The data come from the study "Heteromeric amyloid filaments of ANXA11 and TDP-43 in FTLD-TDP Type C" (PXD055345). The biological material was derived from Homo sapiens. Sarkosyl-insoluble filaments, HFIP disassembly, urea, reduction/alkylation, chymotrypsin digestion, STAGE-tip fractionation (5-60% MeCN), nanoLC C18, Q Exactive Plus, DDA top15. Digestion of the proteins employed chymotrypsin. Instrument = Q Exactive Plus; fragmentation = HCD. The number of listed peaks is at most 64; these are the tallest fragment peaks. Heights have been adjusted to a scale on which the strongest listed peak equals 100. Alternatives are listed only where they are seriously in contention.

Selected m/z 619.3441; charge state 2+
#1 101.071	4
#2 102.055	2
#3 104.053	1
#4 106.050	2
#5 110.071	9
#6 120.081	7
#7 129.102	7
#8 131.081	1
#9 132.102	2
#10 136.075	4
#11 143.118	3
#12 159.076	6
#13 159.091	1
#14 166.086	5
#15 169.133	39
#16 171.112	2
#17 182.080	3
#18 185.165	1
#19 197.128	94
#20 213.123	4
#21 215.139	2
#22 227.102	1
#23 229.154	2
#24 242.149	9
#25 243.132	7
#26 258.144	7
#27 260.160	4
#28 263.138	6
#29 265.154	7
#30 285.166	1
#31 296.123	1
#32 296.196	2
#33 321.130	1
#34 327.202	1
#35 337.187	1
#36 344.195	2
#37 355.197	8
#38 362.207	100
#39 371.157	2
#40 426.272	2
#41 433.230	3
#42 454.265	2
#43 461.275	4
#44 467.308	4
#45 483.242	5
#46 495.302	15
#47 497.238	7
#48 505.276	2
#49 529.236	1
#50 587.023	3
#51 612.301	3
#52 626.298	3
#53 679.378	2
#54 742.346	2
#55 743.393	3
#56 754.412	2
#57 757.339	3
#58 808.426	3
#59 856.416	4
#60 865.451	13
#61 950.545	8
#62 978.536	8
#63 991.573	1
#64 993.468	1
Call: RQPIPSEGLQL
Reliability: probable
Also possible: none close
Modifications: none
Formula: C54H92N16O17
Error: -7.3 ppm
Bond coverage: 6 of 10
Measured neutral mass: 1236.674 Da
Identified fragments: b4 at 495.302; b8 at 865.451; y2-H2O at 242.149; b9 at 978.536; a9 at 950.545; y2-NH3 at 243.132; Q immonium at 101.071; a4 at 467.308; y2 at 260.160; b8^2 at 433.230; y7 at 743.393; b7 at 808.426; E immonium at 102.055; y1 at 132.102; b2 at 285.166